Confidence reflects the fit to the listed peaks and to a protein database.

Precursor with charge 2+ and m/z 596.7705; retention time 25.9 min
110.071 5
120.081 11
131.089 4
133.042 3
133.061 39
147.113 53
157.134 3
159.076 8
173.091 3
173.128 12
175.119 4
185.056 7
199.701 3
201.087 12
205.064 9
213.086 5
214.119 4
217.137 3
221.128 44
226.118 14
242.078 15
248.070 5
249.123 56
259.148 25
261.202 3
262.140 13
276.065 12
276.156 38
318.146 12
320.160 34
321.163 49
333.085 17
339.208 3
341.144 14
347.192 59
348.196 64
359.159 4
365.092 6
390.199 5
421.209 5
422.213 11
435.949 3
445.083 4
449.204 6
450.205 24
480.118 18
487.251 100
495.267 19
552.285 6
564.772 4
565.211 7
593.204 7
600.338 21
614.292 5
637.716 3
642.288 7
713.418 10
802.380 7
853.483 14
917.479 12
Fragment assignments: y(4) at 487.251, y(1) at 147.113, y(5) at 600.338, b(4) at 480.118, b(3) at 333.085, internal PQD at 341.144, y(8)-CH4SO at 853.483, y(2) at 262.140, internal GM(ox)I at 318.146, b(2) at 276.065, y(8) at 917.479, y(7)-NH3++ at 422.213, y(6) at 713.418, a(5) at 565.211, b(5) at 593.204, b(6)-CH4SO at 642.288, internal C(cam)GM(ox) at 365.092, a(2) at 248.070, y(3) at 390.199, p-CH4SO++ at 564.772, C(cam) immonium at 133.042
Proposed peptide: DC(cam)GM(ox)ILPQDK, probability 99%
Mods: carbamidomethylation on C2 and oxidation on M4; Molecular formula: C48H81N13O18S2; Monoisotopic mass: 1191.5264 Da; Share of listed intensity explained: 36%; Source protein: Polyamine-transporting ATPase 13A3 (ATP13A3, Q9H7F0); Protein positions: 761-770; Taxon: Homo sapiens; Neutral mass: 1191.526 Da; Order taken from the database: D1-C2

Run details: The sample material stems from Homo sapiens. Conditions of this sample: strain: ARPE-19; material: late endosomes; genotype: wild type. Cleaved with trypsin. The experiment used Q Exactive HF as its mass spectrometer.